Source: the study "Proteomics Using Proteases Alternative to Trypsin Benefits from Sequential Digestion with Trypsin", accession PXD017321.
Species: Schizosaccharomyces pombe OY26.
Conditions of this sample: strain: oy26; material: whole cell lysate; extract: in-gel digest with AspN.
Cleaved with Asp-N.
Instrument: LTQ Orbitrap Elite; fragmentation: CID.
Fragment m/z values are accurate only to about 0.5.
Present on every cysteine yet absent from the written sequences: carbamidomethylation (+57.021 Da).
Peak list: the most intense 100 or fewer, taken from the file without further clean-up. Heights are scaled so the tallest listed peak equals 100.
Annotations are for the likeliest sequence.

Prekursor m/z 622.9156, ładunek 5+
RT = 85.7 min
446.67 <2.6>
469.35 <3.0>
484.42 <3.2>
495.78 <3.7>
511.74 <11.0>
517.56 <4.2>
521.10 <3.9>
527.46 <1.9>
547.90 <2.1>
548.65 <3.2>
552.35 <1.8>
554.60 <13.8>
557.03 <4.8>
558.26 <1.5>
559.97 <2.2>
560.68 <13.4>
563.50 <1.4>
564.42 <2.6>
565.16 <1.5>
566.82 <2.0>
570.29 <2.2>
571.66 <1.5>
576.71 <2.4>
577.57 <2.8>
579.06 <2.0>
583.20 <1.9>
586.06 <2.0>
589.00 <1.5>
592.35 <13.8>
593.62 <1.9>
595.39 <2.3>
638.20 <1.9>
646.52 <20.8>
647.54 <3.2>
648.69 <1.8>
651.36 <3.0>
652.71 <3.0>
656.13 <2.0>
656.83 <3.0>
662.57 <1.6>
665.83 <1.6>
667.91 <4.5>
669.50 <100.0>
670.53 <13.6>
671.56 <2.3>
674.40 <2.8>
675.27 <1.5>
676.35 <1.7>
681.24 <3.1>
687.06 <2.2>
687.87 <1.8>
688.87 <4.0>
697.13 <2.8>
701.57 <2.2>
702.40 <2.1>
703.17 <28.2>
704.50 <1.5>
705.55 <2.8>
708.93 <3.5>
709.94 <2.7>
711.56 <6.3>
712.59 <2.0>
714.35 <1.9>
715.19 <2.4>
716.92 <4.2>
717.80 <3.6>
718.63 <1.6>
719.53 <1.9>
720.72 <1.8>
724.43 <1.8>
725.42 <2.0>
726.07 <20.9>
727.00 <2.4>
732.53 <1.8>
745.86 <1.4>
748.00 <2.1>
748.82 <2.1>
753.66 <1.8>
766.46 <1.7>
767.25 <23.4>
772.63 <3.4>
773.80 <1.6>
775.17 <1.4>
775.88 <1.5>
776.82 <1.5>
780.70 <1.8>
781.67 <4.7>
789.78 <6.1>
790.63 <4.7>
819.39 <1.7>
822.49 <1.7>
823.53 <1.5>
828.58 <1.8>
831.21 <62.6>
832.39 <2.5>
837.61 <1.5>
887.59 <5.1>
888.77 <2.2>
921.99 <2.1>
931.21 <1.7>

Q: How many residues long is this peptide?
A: Residues: 27.

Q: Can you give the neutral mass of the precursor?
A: By the relation M = (m/z − 1.00728) × 5, M is 3109.542 Da.

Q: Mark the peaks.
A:
669.50,y13²⁺
831.21,b13²⁺
703.17,b11²⁺
726.07,y14²⁺
646.52,b10²⁺
592.35,b14³⁺
554.60,b13³⁺
560.68,y11²⁺

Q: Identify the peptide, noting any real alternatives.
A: {"DQYLHRFPAYLQQLSMESNGKAITRSG": 0.99}

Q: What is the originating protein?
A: Glucose-6-phosphate isomerase (pgi1, P78917), residues 347 to 373.